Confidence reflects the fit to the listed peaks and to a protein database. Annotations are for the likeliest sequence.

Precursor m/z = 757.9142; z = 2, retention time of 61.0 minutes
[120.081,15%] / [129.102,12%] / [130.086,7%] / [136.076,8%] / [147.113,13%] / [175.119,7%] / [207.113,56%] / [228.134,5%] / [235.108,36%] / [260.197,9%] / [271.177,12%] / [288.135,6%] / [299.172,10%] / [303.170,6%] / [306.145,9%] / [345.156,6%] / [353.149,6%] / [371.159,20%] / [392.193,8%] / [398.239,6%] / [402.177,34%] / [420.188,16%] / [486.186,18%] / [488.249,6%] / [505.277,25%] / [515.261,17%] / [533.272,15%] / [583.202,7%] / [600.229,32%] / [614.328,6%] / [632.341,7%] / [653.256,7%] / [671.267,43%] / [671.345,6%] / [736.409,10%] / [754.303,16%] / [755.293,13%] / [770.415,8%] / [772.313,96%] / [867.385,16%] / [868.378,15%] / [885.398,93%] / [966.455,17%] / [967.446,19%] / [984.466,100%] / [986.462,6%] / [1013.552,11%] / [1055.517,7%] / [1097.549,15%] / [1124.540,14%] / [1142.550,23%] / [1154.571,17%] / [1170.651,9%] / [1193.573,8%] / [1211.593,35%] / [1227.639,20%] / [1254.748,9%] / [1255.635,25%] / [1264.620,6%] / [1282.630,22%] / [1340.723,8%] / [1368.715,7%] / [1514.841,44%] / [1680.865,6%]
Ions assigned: y1 at 147.113, y2 at 260.197, y11 at 1254.748, b9 at 1055.517, b10 at 1142.550, b11 at 1255.635, b12 at 1368.715, y1-H2O at 129.102, y1-NH3 at 130.086, b7-NH3 at 868.378, b10-H2O at 1124.540, a11 at 1227.639, a12 at 1340.723
Peptide matches: {"MELRPEEIGSIIK": "99%"}
PTMs: none | Molecular formula: C66H115N17O21S | Backbone bonds with an ion: 5 of 12 | Observed mass: 1513.814 Da

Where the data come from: Proteins were subjected to digestion with trypsin. Acquired on Orbitrap Exploris 480.